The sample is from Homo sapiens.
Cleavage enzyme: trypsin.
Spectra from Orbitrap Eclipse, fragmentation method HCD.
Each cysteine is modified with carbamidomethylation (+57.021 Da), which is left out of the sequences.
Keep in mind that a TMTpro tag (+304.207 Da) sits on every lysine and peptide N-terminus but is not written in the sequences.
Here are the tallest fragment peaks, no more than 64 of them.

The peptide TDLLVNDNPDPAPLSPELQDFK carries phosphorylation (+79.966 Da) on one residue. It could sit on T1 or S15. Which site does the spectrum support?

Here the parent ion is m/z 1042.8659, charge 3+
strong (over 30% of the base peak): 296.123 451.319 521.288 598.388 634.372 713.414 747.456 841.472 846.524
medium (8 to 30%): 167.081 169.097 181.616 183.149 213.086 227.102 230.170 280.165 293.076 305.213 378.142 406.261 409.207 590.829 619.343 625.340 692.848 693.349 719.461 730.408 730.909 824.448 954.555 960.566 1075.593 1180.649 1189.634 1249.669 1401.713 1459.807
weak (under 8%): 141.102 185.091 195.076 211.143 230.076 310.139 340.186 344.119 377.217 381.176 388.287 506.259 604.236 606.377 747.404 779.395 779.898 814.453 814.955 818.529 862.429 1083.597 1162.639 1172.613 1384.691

Position of the modification: S15. Written out: TDLLVNDNPDPAPLS(ph)PELQDFK. A fit to b2 at 521.288, b3 at 634.372 and b4 at 747.456 is obtained with S15 and not with T1.

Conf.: very high
Labelled peaks: int PA-CO (141.102), int PA (169.097), int PL-CO (183.149), int PD-CO (185.091), int PL (211.143), int PD (213.086), int PE (227.102), int ND (230.076), intact tag (305.213), int PDP (310.139), int PEL (340.186), int NDN (344.119), int PLS(ph) (378.142), int PDPA (381.176), b1 (406.261), y1 (451.319), b2 (521.288), y7 2+ (590.829), y2 (598.388), int PLS(ph)PE (604.236), a3 (606.377), y8-H3PO4 2+ (625.340), b3 (634.372), y3 (713.414), a4 (719.461), y10-H3PO4 2+ (730.408), y10-H3PO4 2+ 13C (730.909), b4 (747.456), y10 2+ (779.395), y10 2+ 13C (779.898), y12-H3PO4 2+ (814.453), y12-H3PO4 2+ 13C (814.955), a5 (818.529), y4-NH3 (824.448), y4 (841.472), b5 (846.524), y5 (954.555), b6 (960.566), b7 (1075.593), y6 (1083.597), y7-H2O (1162.639), b8-NH3 (1172.613), y7 (1180.649), b8 (1189.634), y8-H3PO4 (1249.669), b10-NH3 (1384.691), b10 (1401.713), y10-H3PO4 (1459.807)